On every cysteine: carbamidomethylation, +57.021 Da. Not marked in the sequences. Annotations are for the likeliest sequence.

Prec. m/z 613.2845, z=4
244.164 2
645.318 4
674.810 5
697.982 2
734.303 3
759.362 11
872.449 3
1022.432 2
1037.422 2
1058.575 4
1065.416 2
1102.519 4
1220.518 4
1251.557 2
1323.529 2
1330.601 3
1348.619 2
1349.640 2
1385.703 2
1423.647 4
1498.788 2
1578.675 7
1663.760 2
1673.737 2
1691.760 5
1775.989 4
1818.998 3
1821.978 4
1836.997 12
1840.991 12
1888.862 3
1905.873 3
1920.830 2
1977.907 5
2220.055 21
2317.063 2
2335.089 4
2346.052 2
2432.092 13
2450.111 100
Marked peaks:
244.164	y2+ +PK
645.318	y6+
759.362	y7+ +N
872.449	y8+ +L
1385.703	y13+
1498.788	y14+ +L
2335.089	y22+
1065.416	b10+
1578.675	b15+
1691.760	b16+ +L
1920.830	b18+ +ND
2317.063	y22-H2O+
1673.737	b16-H2O+
1037.422	a10+
1663.760	a16+
2450.111	precursor+
Assignment: DDPSQSANVLGEAQKLNDSQAPK, carrying a calcium ion in place of two protons (+37.947 Da) at an undetermined site
Assignment confidence: 40%
Alternative assignments: -
Precursor neutral mass: 2449.109 Da

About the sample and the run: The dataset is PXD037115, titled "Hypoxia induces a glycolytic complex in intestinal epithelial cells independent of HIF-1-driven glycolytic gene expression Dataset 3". The sample material stems from Homo sapiens. The sample: strain: Caco-2; material: cells. Enzymatic digestion was performed using trypsin. The measurements were made on Q Exactive. These are deconvoluted peaks, so an ion of higher charge, the precursor included, can appear at its 1+ m/z.